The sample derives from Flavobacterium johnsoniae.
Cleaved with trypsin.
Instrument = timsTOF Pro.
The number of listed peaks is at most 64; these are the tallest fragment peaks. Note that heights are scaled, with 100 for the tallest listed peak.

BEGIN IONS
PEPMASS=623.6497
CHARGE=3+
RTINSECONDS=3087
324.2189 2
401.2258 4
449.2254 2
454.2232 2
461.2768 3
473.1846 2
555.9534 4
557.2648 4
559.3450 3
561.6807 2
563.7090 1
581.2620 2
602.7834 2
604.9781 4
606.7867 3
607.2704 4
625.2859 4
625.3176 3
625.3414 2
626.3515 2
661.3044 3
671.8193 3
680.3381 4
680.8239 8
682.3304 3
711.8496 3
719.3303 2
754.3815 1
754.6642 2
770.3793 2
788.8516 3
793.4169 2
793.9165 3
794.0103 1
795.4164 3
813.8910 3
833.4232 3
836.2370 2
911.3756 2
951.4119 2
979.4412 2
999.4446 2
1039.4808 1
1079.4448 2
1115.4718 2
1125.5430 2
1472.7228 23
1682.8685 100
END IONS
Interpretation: GEPIIFSKDEEYTNVK (90%)
Mods: none; Calculated mass: 1867.9204 Da; Error: +3.7 ppm; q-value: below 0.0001; From protein: acetyl-CoA C-acetyltransferase (SAMN05444388_102140, A0A1M5IL64); Location: 209-224; Protein's organism: Flavobacterium johnsoniae; Residues whose order the peaks leave open: G1-E2, K8-Y12, T13-K16
Interpreted peaks:
461.28,y4
1125.54,y9
606.79,y10^2
680.34,y11^2
1472.72,y12
793.42,y13^2
1682.87,y14
979.44,y8-H2O
671.82,y11-NH3^2
833.42,y14-NH3^2
793.92,y13^2 iso1